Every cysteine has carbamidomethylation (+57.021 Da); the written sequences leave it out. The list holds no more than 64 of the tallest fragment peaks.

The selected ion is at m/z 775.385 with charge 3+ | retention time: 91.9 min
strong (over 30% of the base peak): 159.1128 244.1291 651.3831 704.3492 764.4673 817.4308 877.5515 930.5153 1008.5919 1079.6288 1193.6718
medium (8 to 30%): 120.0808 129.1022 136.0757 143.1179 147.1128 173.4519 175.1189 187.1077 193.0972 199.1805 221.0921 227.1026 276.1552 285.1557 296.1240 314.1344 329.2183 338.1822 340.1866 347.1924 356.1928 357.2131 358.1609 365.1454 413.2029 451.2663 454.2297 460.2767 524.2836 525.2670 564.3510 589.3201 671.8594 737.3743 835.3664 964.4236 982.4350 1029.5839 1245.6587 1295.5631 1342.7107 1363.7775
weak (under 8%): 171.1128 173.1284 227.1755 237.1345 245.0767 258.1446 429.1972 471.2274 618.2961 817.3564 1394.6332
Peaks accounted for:
immonium F: 120.0808
y1-H2O: 129.1022
immonium Y: 136.0757
y1: 147.1128
a2: 193.0972
b2: 221.0921
y2-H2O: 258.1446
y2: 276.1552
SPE-H2O internal: 296.1240
SPE internal: 314.1344
PEI internal: 340.1866
y3: 347.1924
IDE internal: 358.1609
b4: 365.1454
PSEV internal: 413.2029
DELA internal: 429.1972
y4: 460.2767
PEIM internal: 471.2274
y5: 589.3201
PEIMF internal: 618.2961
y12++: 671.8594
y6: 704.3492
b8-H2O: 817.3564
y7: 817.4308
b8: 835.3664
y8: 930.5153
b9-H2O: 964.4236
b9: 982.4350
y9: 1029.5839
y11: 1245.6587
b12: 1295.5631
y12: 1342.7107
b13: 1394.6332
Candidates:
1. GYGSPEIMFPSEVLIDELAEK	0.99
Modified residues: none | Calculated mass: 2323.1294 Da | Explained intensity: 41% | Backbone bonds with an ion: 14 of 20 | Source protein: Aldehyde oxidoreductase (SMUL_2101, A0AA86AMD8) | Taxon: Sulfurospirillum multivorans

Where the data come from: Species in the dataset: Sulfurospirillum multivorans and Sulfurospirillum cavolei NBRC 109482. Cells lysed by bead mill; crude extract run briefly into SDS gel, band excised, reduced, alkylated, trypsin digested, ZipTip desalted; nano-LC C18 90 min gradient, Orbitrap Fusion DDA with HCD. Experimental condition: material: cells; extract: crude extract, short SDS gel cleanup. enzyme=trypsin. Instrument and fragmentation method: Orbitrap Fusion, HCD.